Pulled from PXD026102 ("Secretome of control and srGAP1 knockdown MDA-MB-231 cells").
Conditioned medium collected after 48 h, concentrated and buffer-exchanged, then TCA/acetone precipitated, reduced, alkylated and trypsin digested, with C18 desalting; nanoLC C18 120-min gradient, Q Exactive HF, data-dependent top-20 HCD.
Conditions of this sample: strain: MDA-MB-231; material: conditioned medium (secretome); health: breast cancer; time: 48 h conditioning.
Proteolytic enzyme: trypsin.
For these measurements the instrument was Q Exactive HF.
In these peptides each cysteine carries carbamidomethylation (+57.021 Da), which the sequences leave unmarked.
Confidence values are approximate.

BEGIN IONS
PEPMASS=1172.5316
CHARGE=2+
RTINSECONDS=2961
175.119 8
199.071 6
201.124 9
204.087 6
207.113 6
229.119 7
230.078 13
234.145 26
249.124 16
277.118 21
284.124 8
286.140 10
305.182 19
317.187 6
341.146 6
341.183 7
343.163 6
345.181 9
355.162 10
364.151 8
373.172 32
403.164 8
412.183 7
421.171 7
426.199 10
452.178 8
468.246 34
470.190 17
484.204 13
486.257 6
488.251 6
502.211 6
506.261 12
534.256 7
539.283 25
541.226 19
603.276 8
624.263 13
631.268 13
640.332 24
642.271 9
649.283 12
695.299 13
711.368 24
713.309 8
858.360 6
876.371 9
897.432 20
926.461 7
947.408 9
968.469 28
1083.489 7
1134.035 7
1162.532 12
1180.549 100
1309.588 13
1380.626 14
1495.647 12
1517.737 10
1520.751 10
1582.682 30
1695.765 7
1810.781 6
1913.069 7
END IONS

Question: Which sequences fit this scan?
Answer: FESGLDLSDAEPDAGEATAYASK
How sure: very strong, 99%

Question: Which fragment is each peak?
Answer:
234.15 → y2 +SK
305.18 → y3 +A
468.25 → y4 +Y
539.28 → y5 +A
640.33 → y6 +T
711.37 → y7 +A
897.43 → y9 +GE
968.47 → y10 +A
1083.49 → y11 +D
1180.55 → y12 +P
1309.59 → y13 +E
1380.63 → y14 +A
1495.65 → y15 +D
1582.68 → y16 +S
1695.77 → y17 +L
277.12 → b2 +FE
364.15 → b3 +S
421.17 → b4 +G
534.26 → b5 +L
649.28 → b6 +D
1162.53 → y12-H2O
403.16 → b4-H2O
631.27 → b6-H2O
249.12 → a2
506.26 → a5
201.12 → int(LS)
229.12 → int(LD)
284.12 → int(PDA)
286.14 → int(GLD)
341.15 → int(PDAG)
373.17 → int(SGLD)
470.19 → int(PDAGE)
541.23 → int(PDAGEA)

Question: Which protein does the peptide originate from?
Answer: Vascular endothelial growth factor C (VEGFC, P49767), residues 32 to 54.

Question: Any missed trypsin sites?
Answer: No site was missed.

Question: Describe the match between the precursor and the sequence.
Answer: The calculated m/z is 1172.5268, so the error is +4.1 ppm.